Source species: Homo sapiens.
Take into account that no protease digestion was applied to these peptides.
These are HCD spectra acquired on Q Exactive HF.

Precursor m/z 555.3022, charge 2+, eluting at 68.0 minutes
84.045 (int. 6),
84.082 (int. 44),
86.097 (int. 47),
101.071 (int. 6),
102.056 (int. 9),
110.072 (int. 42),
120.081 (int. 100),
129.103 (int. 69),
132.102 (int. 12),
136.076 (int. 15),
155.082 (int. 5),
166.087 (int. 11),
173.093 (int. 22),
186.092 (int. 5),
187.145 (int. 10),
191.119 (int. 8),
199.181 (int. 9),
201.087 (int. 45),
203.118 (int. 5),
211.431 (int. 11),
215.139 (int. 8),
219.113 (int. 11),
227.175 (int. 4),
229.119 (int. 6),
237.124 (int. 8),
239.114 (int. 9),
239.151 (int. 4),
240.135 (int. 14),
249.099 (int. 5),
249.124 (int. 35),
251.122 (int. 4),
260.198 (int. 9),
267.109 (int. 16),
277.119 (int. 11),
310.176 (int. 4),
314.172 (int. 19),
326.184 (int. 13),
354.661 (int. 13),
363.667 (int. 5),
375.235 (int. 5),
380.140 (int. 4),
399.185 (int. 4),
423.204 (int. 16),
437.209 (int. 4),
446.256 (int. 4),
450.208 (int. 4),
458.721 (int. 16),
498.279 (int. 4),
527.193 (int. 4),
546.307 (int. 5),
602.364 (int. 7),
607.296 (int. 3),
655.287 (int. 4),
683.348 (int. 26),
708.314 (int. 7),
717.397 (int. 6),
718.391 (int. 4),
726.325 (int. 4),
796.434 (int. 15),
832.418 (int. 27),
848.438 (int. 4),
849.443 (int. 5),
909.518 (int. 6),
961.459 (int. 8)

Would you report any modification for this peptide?
No, there is none to report.

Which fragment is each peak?
132.102	y1 +L
326.184	y3 +HG
683.348	y6 +TQQ
796.434	y7 +L
909.518	y8 +L
201.087	b2 +AE
314.172	b3 +L
446.256	y8-18^2
173.093	a2
84.045	immonium E-18
86.097	immonium L/I
101.071	immonium Q
102.056	immonium E
110.072	immonium H

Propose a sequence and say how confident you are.
AELLTQQHGL (secure, 99%)

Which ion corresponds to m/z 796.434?
The identity of the m/z 796.434 peak is y7: the last 7 residues (LTQQHGL), charge 1+.